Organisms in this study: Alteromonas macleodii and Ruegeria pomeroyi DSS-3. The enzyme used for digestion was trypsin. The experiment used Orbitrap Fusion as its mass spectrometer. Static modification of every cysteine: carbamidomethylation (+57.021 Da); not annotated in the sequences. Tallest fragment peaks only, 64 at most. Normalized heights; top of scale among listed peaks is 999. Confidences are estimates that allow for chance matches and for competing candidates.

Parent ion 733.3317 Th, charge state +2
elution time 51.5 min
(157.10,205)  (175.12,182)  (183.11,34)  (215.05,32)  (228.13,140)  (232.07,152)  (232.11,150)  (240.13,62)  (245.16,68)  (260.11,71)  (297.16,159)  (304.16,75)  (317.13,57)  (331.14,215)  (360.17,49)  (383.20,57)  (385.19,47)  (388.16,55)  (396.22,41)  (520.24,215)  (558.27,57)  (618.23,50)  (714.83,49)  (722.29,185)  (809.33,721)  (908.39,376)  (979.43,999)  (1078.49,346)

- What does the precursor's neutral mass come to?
  Evaluating 2 × (m/z − 1.00728) gives 1464.649 Da.

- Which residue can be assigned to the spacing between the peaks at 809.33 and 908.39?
  The gap is 99.06, which matches valine (V), residue mass 99.07.

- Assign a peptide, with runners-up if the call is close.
    GVACVAVSSDSEER, very strong

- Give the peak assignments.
  175.12 = y(1)+ | 304.16 = y(2)+ | 520.24 = y(4)+ | 722.29 = y(6)+ | 809.33 = y(7)+ | 908.39 = y(8)+ | 979.43 = y(9)+ | 1078.49 = y(10)+ | 157.10 = b(2)+ | 228.13 = b(3)+ | 388.16 = b(4)+ | 558.27 = b(6)+ | 618.23 = y(5)-NH3+ | 360.17 = a(4)+ | 232.07 = AC internal | 232.11 = CV-CO internal | 260.11 = CV internal | 331.14 = VAC internal